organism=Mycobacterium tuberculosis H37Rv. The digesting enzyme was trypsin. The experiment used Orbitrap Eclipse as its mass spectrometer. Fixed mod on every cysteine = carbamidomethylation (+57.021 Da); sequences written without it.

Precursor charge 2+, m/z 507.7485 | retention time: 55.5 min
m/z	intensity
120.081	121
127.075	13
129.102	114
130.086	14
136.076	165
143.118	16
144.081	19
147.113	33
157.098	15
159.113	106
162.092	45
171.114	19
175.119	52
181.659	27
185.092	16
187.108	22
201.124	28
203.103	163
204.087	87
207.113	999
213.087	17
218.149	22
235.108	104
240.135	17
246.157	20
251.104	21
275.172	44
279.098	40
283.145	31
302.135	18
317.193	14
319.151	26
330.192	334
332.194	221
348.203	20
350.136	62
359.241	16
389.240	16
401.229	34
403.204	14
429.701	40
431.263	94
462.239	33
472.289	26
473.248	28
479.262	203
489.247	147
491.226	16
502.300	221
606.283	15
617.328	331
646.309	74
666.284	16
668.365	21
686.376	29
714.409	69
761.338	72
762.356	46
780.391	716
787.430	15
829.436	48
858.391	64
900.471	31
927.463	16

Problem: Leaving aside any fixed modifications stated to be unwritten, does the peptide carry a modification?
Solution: No, there is none to report.

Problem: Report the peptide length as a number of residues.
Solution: Residues: 10.

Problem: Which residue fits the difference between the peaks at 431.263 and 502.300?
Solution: The interval measures 71.037 and matches alanine (A), residue mass 71.037.

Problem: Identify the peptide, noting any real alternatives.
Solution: SFYDAVGGAK
Probability: 99%

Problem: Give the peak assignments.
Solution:
  120.081 immonium F
  129.102 y1-H2O
  130.086 y1-NH3
  136.076 immonium Y
  143.118 AV-CO internal
  147.113 y1
  157.098 VG internal
  171.114 AV internal
  201.124 y2-NH3
  207.113 a2
  218.149 y2
  235.108 b2
  251.104 YD-CO internal
  275.172 y3
  279.098 YD internal
  332.194 y4
  350.136 YDA internal
  431.263 y5
  502.300 y6
  617.328 y7
  780.391 y8
  927.463 y9

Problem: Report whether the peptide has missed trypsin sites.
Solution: No.

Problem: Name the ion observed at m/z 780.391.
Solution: Peak at m/z 780.391, assigned y8: the last 8 residues (YDAVGGAK), charge 1+.